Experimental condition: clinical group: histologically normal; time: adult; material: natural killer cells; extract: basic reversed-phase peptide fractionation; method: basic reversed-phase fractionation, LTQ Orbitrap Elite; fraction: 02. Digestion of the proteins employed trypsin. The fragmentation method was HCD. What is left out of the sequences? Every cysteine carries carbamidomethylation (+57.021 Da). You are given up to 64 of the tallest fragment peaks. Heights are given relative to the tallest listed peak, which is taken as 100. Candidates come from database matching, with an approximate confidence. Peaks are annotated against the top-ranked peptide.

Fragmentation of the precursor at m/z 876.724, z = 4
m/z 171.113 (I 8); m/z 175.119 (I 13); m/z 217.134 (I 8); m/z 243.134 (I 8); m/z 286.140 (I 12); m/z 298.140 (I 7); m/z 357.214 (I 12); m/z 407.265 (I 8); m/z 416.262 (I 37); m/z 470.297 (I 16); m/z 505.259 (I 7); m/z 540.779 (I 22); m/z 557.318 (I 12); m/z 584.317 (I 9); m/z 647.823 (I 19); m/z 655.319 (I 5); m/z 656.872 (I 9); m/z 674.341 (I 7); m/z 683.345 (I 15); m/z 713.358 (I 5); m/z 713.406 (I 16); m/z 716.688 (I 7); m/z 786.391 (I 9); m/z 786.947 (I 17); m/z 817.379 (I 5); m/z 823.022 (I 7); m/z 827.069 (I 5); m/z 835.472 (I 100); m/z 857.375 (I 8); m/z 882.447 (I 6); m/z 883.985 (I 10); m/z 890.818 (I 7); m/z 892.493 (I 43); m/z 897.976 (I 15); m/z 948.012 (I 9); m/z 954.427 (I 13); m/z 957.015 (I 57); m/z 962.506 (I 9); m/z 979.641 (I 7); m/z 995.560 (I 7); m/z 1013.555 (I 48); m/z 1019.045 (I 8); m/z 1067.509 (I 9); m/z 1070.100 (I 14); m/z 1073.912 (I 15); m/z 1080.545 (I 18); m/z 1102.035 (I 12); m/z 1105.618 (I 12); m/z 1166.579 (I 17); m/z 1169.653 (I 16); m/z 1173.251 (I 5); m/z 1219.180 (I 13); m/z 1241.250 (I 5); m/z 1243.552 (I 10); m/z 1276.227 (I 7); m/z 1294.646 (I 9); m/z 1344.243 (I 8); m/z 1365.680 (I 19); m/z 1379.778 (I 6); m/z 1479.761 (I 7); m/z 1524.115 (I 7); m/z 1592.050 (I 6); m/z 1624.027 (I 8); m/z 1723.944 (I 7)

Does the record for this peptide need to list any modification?
None to report.

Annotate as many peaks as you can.
y1: 175.119
y4: 416.262
y12 2+: 656.872
y13 2+: 713.406
y14 2+: 786.947
y15 2+: 835.472
y15 3+: 557.318
y16 2+: 892.493
y17 2+: 957.015
y18 2+: 1013.555
y19 2+: 1070.100
y20 2+: 1105.618
y21 2+: 1169.653
y22 2+: 1219.180
y24 2+: 1344.243
y25 2+: 1379.778
b2: 171.113
b3: 286.140
b8: 817.379
b9: 954.427
b10: 1067.509
b11: 1166.579
b12: 1294.646
b12 2+: 647.823
b13: 1365.680
b13 2+: 683.345
y16-NH3 2+: 883.985
y17-H2O 2+: 948.012
b13-H2O 2+: 674.341
int IE: 243.134
int PAE: 298.140

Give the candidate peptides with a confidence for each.
LGDPAEYAHLVQAIIENPFLNGEVIRLDGAIR (very high)

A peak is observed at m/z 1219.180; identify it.
The ion at m/z 1219.180 is y22 2+, corresponding to the last 22 residues (VQAIIENPFLNGEVIRLDGAIR), charge 2+.